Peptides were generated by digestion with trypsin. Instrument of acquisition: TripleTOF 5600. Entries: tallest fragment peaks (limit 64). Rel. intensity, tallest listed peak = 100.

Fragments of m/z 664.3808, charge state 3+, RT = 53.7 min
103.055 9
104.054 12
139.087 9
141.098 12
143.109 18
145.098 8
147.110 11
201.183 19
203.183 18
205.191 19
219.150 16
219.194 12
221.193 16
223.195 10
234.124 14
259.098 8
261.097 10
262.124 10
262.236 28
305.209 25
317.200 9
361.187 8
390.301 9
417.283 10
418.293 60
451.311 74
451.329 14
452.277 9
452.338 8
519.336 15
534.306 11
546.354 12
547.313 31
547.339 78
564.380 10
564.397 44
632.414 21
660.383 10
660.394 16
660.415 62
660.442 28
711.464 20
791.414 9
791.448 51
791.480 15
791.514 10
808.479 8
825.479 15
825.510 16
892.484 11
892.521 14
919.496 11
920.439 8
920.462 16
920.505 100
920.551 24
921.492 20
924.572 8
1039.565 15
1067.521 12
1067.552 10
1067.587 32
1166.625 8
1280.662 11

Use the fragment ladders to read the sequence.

The precursor appears at m/z 664.3808 with charge 3+; its neutral mass is 1990.121 Da.

y ions, from the C-terminus, starting at water plus a proton (19.018):
y1 451.311: +432.293 = K(+304.21)
y2 564.397: +113.086 = L/I
y3 711.464: +147.067 = F
y4 825.510: +114.046 = N
y5 924.572: +99.062 = V
Last y -> MH+ (whole peptide): 1066.56 = an open gap

Stepping through the b ions from the N-terminus, beginning from a proton (1.007):
b1 418.293: +417.286 = L/I with the terminal +304.21
b2 547.339: +129.046 = E
b3 660.415: +113.076 = L/I
b4 791.448: +131.033 = M
b5 920.505: +129.057 = E
b6 1067.587: +147.082 = F

Match = (+304.21)-LEIMEFVNFLK(+304.21), mass (calc.) = 1990.142 Da. The mass differences alone cannot distinguish L from I.

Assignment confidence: 99%
Peak identities: imm(M) 104.05, whole tag 305.21, int. FVN 361.19, a1 390.30, b1 418.29, y1 451.31, a2 519.34, b2 547.34, y2 564.40, a3 632.41, b3 660.42, y3 711.46, b4 791.45, y4-NH3 808.48, y4 825.51, b5 920.51, y5 924.57, a6 1039.57, b6 1067.59, b7 1166.63, b8 1280.66